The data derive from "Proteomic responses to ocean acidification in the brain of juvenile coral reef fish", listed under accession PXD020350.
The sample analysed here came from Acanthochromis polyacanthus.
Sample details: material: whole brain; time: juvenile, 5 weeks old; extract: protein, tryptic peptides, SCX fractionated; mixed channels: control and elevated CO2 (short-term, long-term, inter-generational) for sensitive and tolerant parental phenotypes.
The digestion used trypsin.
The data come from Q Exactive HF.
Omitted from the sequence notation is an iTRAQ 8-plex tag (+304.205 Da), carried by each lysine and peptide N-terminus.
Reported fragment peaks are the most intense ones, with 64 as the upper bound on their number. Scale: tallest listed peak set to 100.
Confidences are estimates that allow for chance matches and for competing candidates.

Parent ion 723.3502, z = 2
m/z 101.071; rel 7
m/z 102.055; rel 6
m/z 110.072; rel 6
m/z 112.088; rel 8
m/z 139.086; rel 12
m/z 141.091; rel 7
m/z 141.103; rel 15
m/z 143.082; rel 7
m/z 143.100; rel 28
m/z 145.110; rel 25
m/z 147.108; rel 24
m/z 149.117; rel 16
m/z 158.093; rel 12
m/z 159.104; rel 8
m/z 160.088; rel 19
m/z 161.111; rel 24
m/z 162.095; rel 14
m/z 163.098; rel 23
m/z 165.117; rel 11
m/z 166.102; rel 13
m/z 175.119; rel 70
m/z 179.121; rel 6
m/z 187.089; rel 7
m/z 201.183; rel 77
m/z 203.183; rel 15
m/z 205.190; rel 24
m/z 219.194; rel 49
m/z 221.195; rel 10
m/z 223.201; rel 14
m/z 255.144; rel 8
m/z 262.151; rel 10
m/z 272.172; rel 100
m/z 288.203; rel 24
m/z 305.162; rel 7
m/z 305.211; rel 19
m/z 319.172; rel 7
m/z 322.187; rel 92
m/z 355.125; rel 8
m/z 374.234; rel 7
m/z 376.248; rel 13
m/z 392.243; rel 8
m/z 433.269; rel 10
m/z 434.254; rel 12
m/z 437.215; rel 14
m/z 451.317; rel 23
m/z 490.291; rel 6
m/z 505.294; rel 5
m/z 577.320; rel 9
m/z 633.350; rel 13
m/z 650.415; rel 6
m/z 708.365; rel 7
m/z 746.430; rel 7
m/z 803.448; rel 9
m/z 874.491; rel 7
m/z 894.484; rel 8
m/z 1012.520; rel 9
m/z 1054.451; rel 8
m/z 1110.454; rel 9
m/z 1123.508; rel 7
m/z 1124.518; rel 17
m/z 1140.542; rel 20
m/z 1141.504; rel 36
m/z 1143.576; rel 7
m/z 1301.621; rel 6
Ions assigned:
322.187  y2
175.119  y1
305.211  intact tag
1124.518  b8
437.215  y3
158.093  y1-NH3
577.320  b3
392.243  b1
112.088  imm(R-NH3)
708.365  b4
305.162  y2-NH3
101.071  imm(Q)
Sequence: SGQMVSDDFR
Confidence in the match: secure
Next best: none in contention
PTMs: only the fixed ones | Elemental formula: C53[13C]7H96N17[15N]O21S | Calculated monoisotopic mass: 1444.6923 Da | Mass error: -4.5 ppm | Explained intensity: 24% | Cleavages seen: 6 of 9 | Order taken from the database: G2-Q3, V5-D7